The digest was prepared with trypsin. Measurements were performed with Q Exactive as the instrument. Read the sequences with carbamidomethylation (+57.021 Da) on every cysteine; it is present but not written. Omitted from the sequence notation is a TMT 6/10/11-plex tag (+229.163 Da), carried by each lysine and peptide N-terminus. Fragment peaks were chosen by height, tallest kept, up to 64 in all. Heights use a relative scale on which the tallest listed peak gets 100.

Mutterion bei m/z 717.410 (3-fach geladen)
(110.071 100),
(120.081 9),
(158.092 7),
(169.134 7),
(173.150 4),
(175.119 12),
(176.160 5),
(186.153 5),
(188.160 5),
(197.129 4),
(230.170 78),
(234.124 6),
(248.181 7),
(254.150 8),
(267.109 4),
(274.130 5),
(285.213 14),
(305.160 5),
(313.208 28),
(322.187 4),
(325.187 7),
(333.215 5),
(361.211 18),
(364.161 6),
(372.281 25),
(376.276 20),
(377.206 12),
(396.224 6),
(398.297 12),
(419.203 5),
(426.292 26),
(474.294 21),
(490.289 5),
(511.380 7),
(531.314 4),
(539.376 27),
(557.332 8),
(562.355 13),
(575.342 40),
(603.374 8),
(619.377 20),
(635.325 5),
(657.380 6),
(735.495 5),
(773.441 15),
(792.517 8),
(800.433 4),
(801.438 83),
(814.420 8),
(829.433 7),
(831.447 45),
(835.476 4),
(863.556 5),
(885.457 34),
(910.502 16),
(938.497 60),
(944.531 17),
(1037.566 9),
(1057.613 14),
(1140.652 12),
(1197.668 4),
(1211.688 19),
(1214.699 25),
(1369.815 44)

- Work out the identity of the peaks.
  H immonium = 110.07, F immonium = 120.08, tag ion = 230.17, a1 = 333.22, b1 = 361.21, internal PEH = 364.16, y1 = 376.28, b2 = 474.29, y2 = 562.36, b3 = 575.34, y3 = 619.38, a5 = 773.44, b5 = 801.44, a6 = 910.50, b6 = 938.50, b7 = 1037.57

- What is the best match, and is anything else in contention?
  {"MLTPEHVFIHPGWK": "90%"}

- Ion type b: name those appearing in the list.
  b1, b2, b3, b5, b6 and b7.